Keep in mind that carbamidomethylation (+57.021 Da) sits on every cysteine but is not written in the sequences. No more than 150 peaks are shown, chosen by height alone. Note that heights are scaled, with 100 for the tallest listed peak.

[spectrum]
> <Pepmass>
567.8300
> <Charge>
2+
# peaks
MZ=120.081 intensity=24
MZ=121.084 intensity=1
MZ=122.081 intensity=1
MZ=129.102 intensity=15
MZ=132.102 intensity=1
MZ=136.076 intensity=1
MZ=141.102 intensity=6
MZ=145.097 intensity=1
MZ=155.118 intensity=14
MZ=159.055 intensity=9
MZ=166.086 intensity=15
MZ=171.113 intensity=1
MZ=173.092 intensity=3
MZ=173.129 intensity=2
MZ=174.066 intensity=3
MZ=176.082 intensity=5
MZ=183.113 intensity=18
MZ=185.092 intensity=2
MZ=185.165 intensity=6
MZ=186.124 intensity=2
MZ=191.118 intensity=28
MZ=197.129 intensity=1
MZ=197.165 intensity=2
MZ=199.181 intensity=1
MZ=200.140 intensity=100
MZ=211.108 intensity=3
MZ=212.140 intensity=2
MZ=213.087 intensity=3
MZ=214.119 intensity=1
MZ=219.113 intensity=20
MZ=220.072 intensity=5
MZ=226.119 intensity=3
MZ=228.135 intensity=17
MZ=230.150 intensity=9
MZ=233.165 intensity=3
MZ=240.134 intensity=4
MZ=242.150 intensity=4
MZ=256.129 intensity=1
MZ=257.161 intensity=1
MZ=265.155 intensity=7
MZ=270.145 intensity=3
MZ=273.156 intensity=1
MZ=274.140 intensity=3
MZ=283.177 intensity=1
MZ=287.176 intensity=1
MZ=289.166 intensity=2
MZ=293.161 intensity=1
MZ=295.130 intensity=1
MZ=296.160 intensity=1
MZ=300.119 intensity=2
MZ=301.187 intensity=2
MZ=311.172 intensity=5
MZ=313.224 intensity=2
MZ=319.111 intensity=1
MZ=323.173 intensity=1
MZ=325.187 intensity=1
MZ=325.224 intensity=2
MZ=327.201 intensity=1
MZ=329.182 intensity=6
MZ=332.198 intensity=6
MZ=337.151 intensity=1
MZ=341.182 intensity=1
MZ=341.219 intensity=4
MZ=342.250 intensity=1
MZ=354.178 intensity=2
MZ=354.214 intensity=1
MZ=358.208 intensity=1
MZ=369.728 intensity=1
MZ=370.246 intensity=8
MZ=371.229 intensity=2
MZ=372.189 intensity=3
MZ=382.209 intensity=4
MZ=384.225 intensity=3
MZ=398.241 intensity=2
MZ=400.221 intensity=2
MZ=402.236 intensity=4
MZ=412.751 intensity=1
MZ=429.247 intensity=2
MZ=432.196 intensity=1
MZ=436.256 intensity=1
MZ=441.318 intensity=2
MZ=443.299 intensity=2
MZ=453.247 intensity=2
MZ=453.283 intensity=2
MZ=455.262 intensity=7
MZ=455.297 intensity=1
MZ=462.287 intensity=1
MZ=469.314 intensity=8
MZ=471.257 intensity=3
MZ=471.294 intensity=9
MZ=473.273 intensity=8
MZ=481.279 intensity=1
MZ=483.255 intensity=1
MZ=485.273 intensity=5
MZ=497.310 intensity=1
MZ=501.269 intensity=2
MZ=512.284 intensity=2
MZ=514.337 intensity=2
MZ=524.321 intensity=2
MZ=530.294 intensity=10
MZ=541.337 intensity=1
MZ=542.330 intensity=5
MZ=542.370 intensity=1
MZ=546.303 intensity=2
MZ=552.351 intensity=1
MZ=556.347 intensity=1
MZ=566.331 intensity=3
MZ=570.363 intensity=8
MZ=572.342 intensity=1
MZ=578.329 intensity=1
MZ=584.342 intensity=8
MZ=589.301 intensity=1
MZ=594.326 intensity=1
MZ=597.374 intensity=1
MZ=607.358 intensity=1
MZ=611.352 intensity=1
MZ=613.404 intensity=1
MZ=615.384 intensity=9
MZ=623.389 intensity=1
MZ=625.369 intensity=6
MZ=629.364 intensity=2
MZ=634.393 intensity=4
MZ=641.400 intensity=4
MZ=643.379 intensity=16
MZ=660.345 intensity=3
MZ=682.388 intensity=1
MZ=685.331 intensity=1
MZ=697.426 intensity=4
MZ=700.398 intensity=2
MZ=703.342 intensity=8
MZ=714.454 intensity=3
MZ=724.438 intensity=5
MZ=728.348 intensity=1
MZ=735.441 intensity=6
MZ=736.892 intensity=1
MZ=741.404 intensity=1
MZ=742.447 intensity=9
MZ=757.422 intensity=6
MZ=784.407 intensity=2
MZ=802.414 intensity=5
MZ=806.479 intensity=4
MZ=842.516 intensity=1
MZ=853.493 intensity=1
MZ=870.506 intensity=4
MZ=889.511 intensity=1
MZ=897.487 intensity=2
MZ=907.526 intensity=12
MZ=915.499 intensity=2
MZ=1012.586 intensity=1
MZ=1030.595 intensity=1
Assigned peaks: immonium F 120.081; immonium F M+1 121.084; y1 166.086; a2 200.140; b2-NH3 211.108; b2 228.135; internal-AGI 242.150; internal-TAT-H2O 256.129; internal-KAG 257.161; y2 265.155; internal-TAT 274.140; a3 301.187; b3-H2O 311.172; b3 329.182; internal-AGIV 341.219; internal-TKAG 358.208; internal-KAGI 370.246; b4-H2O 382.209; b4 400.221; internal-TATK 402.236; a5 473.273; b5-H2O 483.255; b5 501.269; b6-H2O 611.352; b6 629.364; y6 634.393; b7-H2O 682.388; b7 700.398; y7 735.441; b8 757.422; y8 806.479; a9 842.516; b9 870.506; y9-H2O 889.511; y9 907.526
Shortlist: {"NITATKAGIVF": "99%"}
PTMs: none
Monoisotopic mass: 1133.6445 Da
Precursor mass error: +0.9 ppm
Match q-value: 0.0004
Protein: Proliferating cell nuclear antigen (pcn-1, O02115)
Position in protein: 160-170
Residues whose order the peaks leave open: N1-I2

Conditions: Species of origin: Caenorhabditis elegans. Meiotic nuclei isolated from young adults; anti-HA immunoprecipitation of SYP-4::HA, SDS-PAGE, in-gel trypsin or chymotrypsin digestion; nanoLC C18 (HSS T3) coupled to Orbitrap Fusion Lumos, positive mode, data-dependent MS/MS; Mascot search with phospho (STY). Experimental condition: strain: syp-4::ha(ie29); gfp::cosa-1(meIs8); genotype: HA-tagged SYP-4, GFP-tagged COSA-1; material: meiotic nuclei from germline; time: young adult (48 hours after L1); medium: peptone-enriched nematode growth medium with E. coli OP50; treatment: bait: anti-HA antibody (SYP-4::HA); extract: anti-HA immunoprecipitation, in-gel digestion. Cleavage enzyme: chymotrypsin.